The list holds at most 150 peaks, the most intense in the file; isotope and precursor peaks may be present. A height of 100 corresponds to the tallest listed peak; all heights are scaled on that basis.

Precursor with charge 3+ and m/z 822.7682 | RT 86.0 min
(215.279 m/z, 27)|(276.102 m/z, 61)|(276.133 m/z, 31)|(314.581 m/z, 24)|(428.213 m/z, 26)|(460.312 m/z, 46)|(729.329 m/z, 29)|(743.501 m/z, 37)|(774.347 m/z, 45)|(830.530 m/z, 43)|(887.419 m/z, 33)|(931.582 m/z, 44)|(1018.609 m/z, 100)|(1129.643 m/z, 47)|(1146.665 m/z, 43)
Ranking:
1. AGM[+15.9949]IADAGALAASGFQSTSGLLSLLK - 90%
Calculated mass: 2465.2836 Da; Intensity explained: 83%; Backbone bonds with an ion: 9 of 25; Protein's organism: Aspergillus brasiliensis
Labelled peaks:
276.10 → b3
276.13 → int(FQ)
460.31 → y4
743.50 → y7
774.35 → b9
830.53 → y8
887.42 → b10
931.58 → y9
1018.61 → y10
1129.64 → y11-NH3
1146.67 → y11

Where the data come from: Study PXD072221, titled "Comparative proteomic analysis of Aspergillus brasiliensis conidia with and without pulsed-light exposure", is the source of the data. Organism: Aspergillus brasiliensis CBS 101740. Sample details: strain: CBS 101740; material: conidia; treatment: pulsed light; dose: 1.24 J/cm2. The peptides result from digestion with trypsin. Which instrument? Q Exactive HF.